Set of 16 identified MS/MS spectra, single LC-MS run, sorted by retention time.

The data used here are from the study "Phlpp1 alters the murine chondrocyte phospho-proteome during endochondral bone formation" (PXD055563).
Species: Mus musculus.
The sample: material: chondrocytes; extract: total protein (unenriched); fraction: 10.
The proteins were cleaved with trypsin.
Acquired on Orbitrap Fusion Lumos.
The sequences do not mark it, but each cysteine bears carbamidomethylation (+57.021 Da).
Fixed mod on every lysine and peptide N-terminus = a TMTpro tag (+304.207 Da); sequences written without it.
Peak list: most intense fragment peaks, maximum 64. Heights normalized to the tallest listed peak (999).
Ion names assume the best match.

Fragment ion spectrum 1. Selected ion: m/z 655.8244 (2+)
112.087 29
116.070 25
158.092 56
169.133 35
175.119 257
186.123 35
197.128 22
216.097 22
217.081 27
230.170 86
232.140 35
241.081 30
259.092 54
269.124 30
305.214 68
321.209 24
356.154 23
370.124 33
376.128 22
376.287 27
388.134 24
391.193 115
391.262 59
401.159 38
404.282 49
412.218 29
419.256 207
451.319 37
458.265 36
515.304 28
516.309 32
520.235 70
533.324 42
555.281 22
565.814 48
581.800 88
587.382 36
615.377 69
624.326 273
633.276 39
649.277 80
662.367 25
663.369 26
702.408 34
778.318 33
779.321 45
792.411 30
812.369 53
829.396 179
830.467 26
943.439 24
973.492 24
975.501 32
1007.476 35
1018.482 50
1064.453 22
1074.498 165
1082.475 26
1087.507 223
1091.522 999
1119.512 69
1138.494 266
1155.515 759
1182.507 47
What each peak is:
- 175.12: y1
- 391.19: y3
- 520.24: y4
- 649.28: y5
- 778.32: y6
- 404.28: b1
- 533.32: b2
- 662.37: b3
- 1007.48: b6
- 158.09: y1-NH3
- 376.29: a1
- 112.09: Imm-R-NH3
- 305.21: cleaved tag
Peptide call: VEEEESER
P(correct): 0.90
Theoretical neutral mass: 1309.6322 Da
Explained intensity: 16%
Bond coverage: 7 of 7
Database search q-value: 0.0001

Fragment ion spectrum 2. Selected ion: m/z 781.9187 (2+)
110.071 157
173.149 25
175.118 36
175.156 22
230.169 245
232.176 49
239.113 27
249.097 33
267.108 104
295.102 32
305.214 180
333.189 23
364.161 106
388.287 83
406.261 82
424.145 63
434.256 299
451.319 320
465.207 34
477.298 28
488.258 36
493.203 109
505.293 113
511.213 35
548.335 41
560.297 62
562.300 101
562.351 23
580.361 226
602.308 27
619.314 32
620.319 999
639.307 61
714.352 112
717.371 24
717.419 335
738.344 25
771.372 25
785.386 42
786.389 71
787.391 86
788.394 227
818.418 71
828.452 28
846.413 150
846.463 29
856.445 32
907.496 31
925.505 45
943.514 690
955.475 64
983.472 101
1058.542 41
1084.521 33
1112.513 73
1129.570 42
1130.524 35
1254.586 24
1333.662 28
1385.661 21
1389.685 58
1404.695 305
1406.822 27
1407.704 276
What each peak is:
- 451.32: y1
- 580.36: y2
- 717.42: y3
- 846.46: y4
- 943.51: y5
- 1058.54: y6
- 1129.57: y7
- 434.26: b1
- 505.29: b2
- 620.32: b3
- 717.37: b4
- 846.41: b5
- 983.47: b6
- 1112.51: b7
- 562.35: y2-H2O
- 828.45: y4-H2O
- 925.51: y5-H2O
- 602.31: b3-H2O
- 406.26: a1
- 477.30: a2
- 818.42: a5
- 955.48: a6
- 1084.52: a7
- 239.11: int EH-CO
- 249.10: int EH-H2O
- 267.11: int EH
- 364.16: int PEH
- 493.20: int PEHE
- 110.07: Imm-H
- 305.21: cleaved tag
Peptide call: EADPEHEK
P(correct): 0.99
Theoretical neutral mass: 1561.8233 Da
Explained intensity: 65%
Bond coverage: 7 of 7
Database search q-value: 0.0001

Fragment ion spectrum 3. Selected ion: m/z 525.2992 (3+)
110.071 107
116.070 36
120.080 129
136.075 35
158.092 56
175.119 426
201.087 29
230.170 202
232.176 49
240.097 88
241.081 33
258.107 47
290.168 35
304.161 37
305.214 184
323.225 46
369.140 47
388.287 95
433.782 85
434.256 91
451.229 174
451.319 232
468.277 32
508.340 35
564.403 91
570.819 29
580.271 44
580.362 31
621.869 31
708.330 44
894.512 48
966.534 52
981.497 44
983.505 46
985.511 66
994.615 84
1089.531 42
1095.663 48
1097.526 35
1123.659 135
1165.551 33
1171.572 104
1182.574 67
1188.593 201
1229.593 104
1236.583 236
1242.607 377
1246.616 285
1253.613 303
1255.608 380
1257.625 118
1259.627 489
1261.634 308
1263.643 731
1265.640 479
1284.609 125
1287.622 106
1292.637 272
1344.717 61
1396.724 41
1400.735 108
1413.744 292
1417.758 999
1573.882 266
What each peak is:
- 175.12: y1
- 304.16: y2
- 451.23: y3
- 580.27: y4
- 708.33: y5
- 570.82: y6²⁺
- 434.26: b1
- 433.78: b2²⁺
- 994.62: b3
- 1123.66: b4
- 158.09: y1-NH3
- 1095.66: a4
- 1573.88: prec
- 120.08: Imm-F
- 305.21: cleaved tag
Peptide call: EKQEFER
P(correct): 0.90
Theoretical neutral mass: 1572.8757 Da
Explained intensity: 19%
Bond coverage: 6 of 6
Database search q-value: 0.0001

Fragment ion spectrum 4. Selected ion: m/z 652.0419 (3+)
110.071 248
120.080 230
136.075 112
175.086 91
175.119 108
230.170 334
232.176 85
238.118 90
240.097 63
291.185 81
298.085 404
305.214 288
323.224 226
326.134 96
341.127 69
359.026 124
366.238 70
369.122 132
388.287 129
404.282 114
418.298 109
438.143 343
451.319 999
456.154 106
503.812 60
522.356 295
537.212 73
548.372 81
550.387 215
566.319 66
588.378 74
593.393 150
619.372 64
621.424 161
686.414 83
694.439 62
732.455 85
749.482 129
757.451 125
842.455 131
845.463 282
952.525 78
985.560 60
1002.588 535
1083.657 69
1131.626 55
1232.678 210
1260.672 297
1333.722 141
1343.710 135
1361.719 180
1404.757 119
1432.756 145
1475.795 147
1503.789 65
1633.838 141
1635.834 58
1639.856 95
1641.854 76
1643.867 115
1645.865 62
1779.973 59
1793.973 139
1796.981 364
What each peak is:
- 451.32: y1
- 522.36: y2
- 593.39: y3
- 694.44: y4
- 952.53: y6
- 418.30: b1
- 1002.59: b6
- 1131.63: b7
- 566.32: b7²⁺
- 1260.67: b8
- 1361.72: b9
- 1432.76: b10
- 1503.79: b11
- 686.41: b3-NH3
- 757.45: b4-NH3
- 985.56: b6-NH3
- 1343.71: b9-H2O
- 1232.68: a8
- 1333.72: a9
- 1404.76: a10
- 1475.80: a11
- 305.21: cleaved tag
Peptide call: LREALDEETAAK
P(correct): 0.99
Theoretical neutral mass: 1953.1028 Da
Explained intensity: 43%
Bond coverage: 7 of 11
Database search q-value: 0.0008

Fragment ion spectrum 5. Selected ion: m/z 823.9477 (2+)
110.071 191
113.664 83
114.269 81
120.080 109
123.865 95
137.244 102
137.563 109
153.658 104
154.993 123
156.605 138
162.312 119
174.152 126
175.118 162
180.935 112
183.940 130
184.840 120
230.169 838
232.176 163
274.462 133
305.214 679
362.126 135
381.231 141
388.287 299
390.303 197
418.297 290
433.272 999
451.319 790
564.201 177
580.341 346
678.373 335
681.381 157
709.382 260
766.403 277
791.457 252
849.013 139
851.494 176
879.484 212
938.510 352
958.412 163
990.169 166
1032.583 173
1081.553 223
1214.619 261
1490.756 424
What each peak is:
- 451.32: y1
- 938.51: y6
- 1214.62: y8
- 433.27: b1
- 580.34: b2
- 709.38: b3
- 766.40: b4
- 879.48: b5
- 1081.55: b7
- 851.49: a5
- 120.08: Imm-F
- 305.21: cleaved tag
Peptide call: QFEGLSDDK
P(correct): 0.99
Theoretical neutral mass: 1645.8808 Da
Explained intensity: 44%
Bond coverage: 7 of 8
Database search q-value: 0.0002

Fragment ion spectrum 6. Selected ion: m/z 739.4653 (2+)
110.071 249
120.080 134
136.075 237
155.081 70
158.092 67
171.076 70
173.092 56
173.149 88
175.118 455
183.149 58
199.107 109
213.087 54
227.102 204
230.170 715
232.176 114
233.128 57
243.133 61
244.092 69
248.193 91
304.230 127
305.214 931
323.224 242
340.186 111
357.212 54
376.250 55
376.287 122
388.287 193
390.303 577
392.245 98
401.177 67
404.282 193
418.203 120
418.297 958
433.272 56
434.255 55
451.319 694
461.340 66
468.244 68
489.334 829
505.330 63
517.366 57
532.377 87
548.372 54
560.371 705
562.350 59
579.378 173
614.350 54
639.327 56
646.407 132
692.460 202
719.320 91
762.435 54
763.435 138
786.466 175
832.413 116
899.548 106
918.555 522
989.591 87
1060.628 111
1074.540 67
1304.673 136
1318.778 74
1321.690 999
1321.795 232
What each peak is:
- 451.32: y1
- 579.38: y2
- 692.46: y3
- 918.56: y5
- 989.59: y6
- 1060.63: y7
- 418.30: b1
- 489.33: b2
- 560.37: b3
- 786.47: b5
- 899.55: b6
- 562.35: y2-NH3
- 390.30: a1
- 461.34: a2
- 532.38: a3
- 199.11: int PE-CO
- 227.10: int PE
- 243.13: int EL
- 340.19: int PEL
- 468.24: int PELQ
- 305.21: cleaved tag
Peptide call: IAAPELQK
P(correct): 0.99
Theoretical neutral mass: 1476.9161 Da
Explained intensity: 52%
Bond coverage: 6 of 7
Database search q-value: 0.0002

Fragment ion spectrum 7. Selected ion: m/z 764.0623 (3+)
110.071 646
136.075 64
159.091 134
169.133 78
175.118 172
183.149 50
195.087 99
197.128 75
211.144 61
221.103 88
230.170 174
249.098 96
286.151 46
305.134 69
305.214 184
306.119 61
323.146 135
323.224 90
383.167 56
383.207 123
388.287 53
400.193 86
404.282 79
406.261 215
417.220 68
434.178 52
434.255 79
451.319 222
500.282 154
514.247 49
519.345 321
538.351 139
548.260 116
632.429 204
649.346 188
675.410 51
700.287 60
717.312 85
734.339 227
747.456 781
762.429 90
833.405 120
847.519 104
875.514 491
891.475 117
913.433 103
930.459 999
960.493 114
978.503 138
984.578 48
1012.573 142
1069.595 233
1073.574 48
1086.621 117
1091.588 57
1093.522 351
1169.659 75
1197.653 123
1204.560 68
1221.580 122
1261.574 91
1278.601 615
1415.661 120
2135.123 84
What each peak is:
- 175.12: y1
- 417.22: y3
- 548.26: y4
- 734.34: y5
- 833.41: y6
- 930.46: y7
- 1093.52: y8
- 1221.58: y9
- 1278.60: y10
- 1415.66: y11
- 406.26: b1
- 519.35: b2
- 632.43: b3
- 747.46: b4
- 875.51: b5
- 1012.57: b6
- 1069.60: b7
- 1197.65: b8
- 286.15: y2-NH3
- 400.19: y3-NH3
- 717.31: y5-NH3
- 913.43: y7-NH3
- 1204.56: y9-NH3
- 1261.57: y10-NH3
- 847.52: a5
- 984.58: a6
- 1169.66: a8
- 169.13: int PV-CO
- 195.09: int HG
- 197.13: int PV
- 323.15: int QHG
- 383.21: int PVW
- 514.25: int PVWM
- 110.07: Imm-H
- 136.08: Imm-Y
- 159.09: Imm-W
- 305.21: cleaved tag
Peptide call: TLLDQHGQYPVWMNQR
P(correct): 0.99
Theoretical neutral mass: 2289.1649 Da
Explained intensity: 75%
Bond coverage: 14 of 15
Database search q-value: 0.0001

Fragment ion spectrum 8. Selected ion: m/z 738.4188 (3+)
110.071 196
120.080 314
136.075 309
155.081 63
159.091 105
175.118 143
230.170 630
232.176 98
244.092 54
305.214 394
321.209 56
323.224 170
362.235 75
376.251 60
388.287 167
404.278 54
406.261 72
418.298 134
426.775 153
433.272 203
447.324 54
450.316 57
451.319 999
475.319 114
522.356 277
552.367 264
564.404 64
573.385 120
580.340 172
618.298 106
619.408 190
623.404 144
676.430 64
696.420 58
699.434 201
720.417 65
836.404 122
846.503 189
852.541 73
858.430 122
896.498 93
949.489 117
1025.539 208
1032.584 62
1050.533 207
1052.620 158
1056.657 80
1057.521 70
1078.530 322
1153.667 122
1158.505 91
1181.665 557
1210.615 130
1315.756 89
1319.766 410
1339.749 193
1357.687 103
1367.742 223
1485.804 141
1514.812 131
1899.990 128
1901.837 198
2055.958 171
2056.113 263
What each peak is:
- 451.32: y1
- 552.37: y2
- 699.43: y3
- 846.50: y4
- 1032.58: y5
- 852.54: b2
- 426.78: b2²⁺
- 1052.62: b4
- 1181.67: b5
- 1367.74: b6
- 1514.81: b7
- 1153.67: a5
- 1339.75: a6
- 120.08: Imm-F
- 159.09: Imm-W
- 305.21: cleaved tag
Peptide call: KDAEEWFFTK
P(correct): 0.99
Theoretical neutral mass: 2212.2350 Da
Explained intensity: 37%
Bond coverage: 7 of 9
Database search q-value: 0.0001

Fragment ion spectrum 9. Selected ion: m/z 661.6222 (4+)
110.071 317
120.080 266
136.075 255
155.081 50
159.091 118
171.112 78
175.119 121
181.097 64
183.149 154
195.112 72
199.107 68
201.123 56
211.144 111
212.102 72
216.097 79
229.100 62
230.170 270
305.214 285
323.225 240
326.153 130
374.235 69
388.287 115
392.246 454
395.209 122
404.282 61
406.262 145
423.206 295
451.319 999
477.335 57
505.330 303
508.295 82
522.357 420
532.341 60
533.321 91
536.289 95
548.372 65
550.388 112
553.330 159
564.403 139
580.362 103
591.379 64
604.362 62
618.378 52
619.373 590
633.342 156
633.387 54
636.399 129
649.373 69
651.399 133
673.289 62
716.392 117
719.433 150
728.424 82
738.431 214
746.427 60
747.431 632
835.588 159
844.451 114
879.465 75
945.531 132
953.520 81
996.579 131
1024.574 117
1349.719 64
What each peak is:
- 451.32: y1
- 522.36: y2
- 651.40: y3
- 738.43: y4
- 953.52: y6
- 392.25: b1
- 505.33: b2
- 619.37: b3
- 747.43: b4
- 945.53: b6
- 633.39: y3-H2O
- 1024.57: b7-H2O
- 1349.72: b10-H2O
- 477.34: a2
- 591.38: a3
- 719.43: a4
- 171.11: int PT-CO
- 181.10: int PT-H2O
- 183.15: int PI-CO
- 195.11: int PP
- 199.11: int PT
- 201.12: int LS
- 211.14: int PI
- 216.10: int SQ
- 229.10: int PM
- 326.15: int PPM
- 423.21: int PPPM
- 536.29: int PPMPI
- 633.34: int PPPMPI
- 649.37: int PPMPIL
- 305.21: cleaved tag
Peptide call: SLNQPTPPPMPILSQSEAK
P(correct): 0.99
Theoretical neutral mass: 2642.4599 Da
Explained intensity: 60%
Bond coverage: 10 of 18
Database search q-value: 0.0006

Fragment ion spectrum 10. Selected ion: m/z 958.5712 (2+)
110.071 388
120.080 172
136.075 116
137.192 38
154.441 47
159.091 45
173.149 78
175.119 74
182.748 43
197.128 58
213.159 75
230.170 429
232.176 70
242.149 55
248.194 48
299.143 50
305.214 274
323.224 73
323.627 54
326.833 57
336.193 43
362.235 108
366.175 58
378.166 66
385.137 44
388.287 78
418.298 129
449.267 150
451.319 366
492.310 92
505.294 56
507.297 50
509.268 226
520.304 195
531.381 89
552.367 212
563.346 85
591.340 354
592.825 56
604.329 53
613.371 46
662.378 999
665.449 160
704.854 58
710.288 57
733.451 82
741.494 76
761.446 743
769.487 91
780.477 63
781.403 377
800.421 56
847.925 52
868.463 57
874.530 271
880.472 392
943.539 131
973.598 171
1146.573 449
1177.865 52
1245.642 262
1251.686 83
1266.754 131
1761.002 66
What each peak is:
- 451.32: y1
- 552.37: y2
- 665.45: y3
- 780.48: y4
- 943.54: y5
- 362.24: b1
- 449.27: b2
- 520.30: b3
- 591.34: b4
- 662.38: b5
- 761.45: b6
- 874.53: b7
- 973.60: b8
- 1251.69: b10
- 492.31: a3
- 563.35: a4
- 733.45: a6
- 213.16: int VI
- 242.15: int AAV
- 378.17: int VYD
- 136.08: Imm-Y
- 305.21: cleaved tag
Peptide call: GSAAAVIVYDITK
P(correct): 0.99
Theoretical neutral mass: 1915.1276 Da
Explained intensity: 50%
Bond coverage: 12 of 12
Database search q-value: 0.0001

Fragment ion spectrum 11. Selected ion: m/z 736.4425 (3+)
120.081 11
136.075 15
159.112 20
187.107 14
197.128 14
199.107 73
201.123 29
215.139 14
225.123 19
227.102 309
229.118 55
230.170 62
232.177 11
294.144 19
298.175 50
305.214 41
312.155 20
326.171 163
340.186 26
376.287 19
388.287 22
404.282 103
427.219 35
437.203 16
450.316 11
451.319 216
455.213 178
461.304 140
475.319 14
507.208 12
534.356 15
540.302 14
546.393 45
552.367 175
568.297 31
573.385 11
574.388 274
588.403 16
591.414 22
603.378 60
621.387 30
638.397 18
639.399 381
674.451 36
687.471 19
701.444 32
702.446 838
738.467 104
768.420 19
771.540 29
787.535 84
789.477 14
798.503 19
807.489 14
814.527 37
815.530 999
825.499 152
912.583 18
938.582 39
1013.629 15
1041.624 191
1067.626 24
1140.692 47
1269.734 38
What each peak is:
- 451.32: y1
- 552.37: y2
- 639.40: y3
- 738.47: y4
- 825.50: y5
- 938.58: y6
- 1067.63: y7
- 404.28: b1
- 461.30: b2
- 574.39: b3
- 702.45: b4
- 815.53: b5
- 912.58: b6
- 1041.62: b7
- 1140.69: b8
- 1269.73: b9
- 534.36: y2-H2O
- 621.39: y3-H2O
- 807.49: y5-H2O
- 798.50: b5-NH3
- 376.29: a1
- 546.39: a3
- 674.45: a4
- 787.54: a5
- 1013.63: a7
- 159.11: int SV-CO
- 187.11: int SV
- 199.11: int PE-CO
- 201.12: int LS
- 227.10: int PE
- 229.12: int EV
- 326.17: int PEV
- 340.19: int LPE
- 455.21: int PEVE
- 568.30: int PEVEL
- 305.21: cleaved tag
Peptide call: VGIQLPEVELSVSTK
P(correct): 0.99
Theoretical neutral mass: 2206.3070 Da
Explained intensity: 89%
Bond coverage: 14 of 14
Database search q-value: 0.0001

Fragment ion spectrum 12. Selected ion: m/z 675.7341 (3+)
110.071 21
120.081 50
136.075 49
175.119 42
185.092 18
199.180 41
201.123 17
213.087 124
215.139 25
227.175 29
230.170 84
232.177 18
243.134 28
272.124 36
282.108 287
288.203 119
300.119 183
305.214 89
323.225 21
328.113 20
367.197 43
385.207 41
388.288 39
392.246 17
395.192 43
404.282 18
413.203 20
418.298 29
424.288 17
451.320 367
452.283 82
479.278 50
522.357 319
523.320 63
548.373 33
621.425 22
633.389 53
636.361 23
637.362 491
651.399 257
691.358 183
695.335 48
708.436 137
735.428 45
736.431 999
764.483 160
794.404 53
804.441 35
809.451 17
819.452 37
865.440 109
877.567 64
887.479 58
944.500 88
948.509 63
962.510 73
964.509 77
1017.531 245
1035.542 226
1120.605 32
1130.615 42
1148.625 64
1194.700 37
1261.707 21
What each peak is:
- 451.32: y1
- 522.36: y2
- 651.40: y3
- 764.48: y4
- 877.57: y5
- 452.28: b1
- 523.32: b2
- 637.36: b3
- 736.43: b4
- 948.51: b6
- 1035.54: b7
- 1148.63: b8
- 1261.71: b9
- 633.39: y3-H2O
- 1017.53: b7-H2O
- 1130.62: b8-H2O
- 424.29: a1
- 708.44: a4
- 185.09: int PD-CO
- 199.18: int IL-CO
- 201.12: int SI
- 213.09: int PD
- 215.14: int LE-CO
- 227.18: int IL
- 243.13: int LE
- 282.11: int PDS-H2O
- 300.12: int PDS
- 413.20: int PDSI
- 120.08: Imm-F
- 305.21: cleaved tag
Peptide call: FANVPDSILLEAK
P(correct): 0.99
Theoretical neutral mass: 2024.1803 Da
Explained intensity: 73%
Bond coverage: 11 of 12
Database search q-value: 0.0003

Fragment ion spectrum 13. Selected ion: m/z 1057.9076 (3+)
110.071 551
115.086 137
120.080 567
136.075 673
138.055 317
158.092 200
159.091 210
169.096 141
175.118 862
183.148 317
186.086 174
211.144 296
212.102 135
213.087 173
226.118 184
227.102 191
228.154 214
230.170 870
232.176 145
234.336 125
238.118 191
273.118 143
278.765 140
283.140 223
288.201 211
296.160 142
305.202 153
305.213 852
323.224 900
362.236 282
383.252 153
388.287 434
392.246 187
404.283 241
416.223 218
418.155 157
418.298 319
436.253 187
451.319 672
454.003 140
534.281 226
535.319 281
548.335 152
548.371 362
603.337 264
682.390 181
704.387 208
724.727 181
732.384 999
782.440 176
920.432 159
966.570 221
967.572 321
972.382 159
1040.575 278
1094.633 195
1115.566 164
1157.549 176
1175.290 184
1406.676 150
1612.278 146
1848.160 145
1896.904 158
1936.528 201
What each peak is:
- 175.12: y1
- 416.22: y4
- 966.57: y10
- 1094.63: y12
- 362.24: b1
- 603.34: b4
- 732.38: b5
- 1115.57: b10
- 158.09: y1-NH3
- 682.39: y7-NH3
- 704.39: a5
- 305.21: cleaved tag
Peptide call: GPSGEPGTAGAPGTAGPQGLLGAPGILGLPGSR
P(correct): 0.90
Theoretical neutral mass: 3170.7009 Da
Explained intensity: 26%
Bond coverage: 8 of 32
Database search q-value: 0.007

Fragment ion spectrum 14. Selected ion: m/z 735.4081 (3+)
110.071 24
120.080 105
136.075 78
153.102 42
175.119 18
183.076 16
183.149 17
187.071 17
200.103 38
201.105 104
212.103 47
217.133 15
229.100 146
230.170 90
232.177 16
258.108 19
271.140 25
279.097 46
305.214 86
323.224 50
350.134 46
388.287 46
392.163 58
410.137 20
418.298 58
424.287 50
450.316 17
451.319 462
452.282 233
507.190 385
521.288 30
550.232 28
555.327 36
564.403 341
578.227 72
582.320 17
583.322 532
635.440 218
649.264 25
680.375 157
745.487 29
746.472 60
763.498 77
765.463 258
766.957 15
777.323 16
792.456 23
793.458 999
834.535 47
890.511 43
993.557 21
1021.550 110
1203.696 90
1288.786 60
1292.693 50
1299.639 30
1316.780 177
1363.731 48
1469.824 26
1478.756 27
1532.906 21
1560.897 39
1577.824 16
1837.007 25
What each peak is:
- 451.32: y1
- 564.40: y2
- 635.44: y3
- 763.50: y4
- 834.54: y5
- 452.28: b1
- 583.32: b2
- 680.38: b3
- 793.46: b4
- 890.51: b5
- 1021.55: b6
- 1299.64: b8
- 745.49: y4-H2O
- 746.47: y4-NH3
- 424.29: a1
- 555.33: a2
- 765.46: a4
- 993.56: a6
- 187.07: int DA
- 200.10: int AQ
- 201.11: int MP-CO
- 229.10: int MP
- 258.11: int DAA
- 271.14: int AAQ
- 279.10: int YD
- 350.13: int YDA
- 392.16: int PMY
- 410.14: int MYD
- 507.19: int PMYD
- 578.23: int PMYDA
- 649.26: int PMYDAA
- 120.08: Imm-F
- 136.08: Imm-Y
- 305.21: cleaved tag
Peptide call: FMPIPMYDAAQALK
P(correct): 0.99
Theoretical neutral mass: 2203.2030 Da
Explained intensity: 81%
Bond coverage: 12 of 13
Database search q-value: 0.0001

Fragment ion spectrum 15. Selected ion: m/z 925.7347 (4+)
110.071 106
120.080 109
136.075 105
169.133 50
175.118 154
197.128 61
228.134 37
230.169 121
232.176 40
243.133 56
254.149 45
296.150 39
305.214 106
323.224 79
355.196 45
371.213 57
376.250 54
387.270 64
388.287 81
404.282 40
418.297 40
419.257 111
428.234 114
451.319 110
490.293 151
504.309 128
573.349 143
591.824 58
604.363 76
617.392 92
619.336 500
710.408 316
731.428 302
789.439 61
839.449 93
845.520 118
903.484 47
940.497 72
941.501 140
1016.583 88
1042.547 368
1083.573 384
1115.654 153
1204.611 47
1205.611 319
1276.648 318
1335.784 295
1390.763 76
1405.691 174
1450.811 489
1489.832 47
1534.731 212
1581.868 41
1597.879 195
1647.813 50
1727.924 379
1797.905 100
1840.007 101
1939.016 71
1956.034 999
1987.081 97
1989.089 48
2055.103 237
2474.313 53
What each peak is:
- 175.12: y1
- 387.27: y3
- 573.35: y4
- 710.41: y5
- 839.45: y6
- 940.50: y7
- 1204.61: y9
- 419.26: b1
- 490.29: b2
- 619.34: b3
- 789.44: b5
- 903.48: b6
- 1335.78: b7
- 1450.81: b8
- 1597.88: b9
- 1840.01: b11
- 110.07: Imm-H
- 120.08: Imm-F
- 136.08: Imm-Y
- 305.21: cleaved tag
Peptide call: NAEIGNKDFELDVLEEAYTTEHWLVR
P(correct): 0.99
Theoretical neutral mass: 3698.9077 Da
Explained intensity: 35%
Bond coverage: 16 of 25
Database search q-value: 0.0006

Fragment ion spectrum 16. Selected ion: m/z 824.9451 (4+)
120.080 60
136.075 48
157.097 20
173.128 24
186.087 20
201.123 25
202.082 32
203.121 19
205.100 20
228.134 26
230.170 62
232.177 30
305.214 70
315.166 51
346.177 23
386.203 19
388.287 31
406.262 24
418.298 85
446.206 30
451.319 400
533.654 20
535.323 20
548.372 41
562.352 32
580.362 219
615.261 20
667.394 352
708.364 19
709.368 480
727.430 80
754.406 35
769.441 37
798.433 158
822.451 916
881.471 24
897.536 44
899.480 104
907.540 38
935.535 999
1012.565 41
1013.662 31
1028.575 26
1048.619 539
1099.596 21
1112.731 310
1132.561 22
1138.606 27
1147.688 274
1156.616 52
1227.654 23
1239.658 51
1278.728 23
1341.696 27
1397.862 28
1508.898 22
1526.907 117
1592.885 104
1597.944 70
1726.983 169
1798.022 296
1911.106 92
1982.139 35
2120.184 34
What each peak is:
- 451.32: y1
- 580.36: y2
- 667.39: y3
- 798.43: y4
- 899.48: y5
- 1012.57: y6
- 1099.60: y7
- 1156.62: y8
- 1227.65: y9
- 1341.70: y10
- 406.26: b1
- 709.37: b4
- 822.45: b5
- 935.54: b6
- 1048.62: b7
- 1147.69: b8
- 1278.73: b9
- 1592.89: b12
- 562.35: y2-H2O
- 881.47: y5-H2O
- 1138.61: y8-H2O
- 907.54: a6
- 173.13: int SL-CO
- 186.09: int NA
- 201.12: int SL
- 202.08: int SN
- 228.13: int NL
- 315.17: int SNL
- 346.18: int LTM
- 386.20: int SLNA
- 446.21: int MSNL
- 136.08: Imm-Y
- 305.21: cleaved tag
Peptide call: TTSDLLLVMSNLYSLNAGSLTMSEK
P(correct): 0.99
Theoretical neutral mass: 3295.7541 Da
Explained intensity: 73%
Bond coverage: 18 of 24
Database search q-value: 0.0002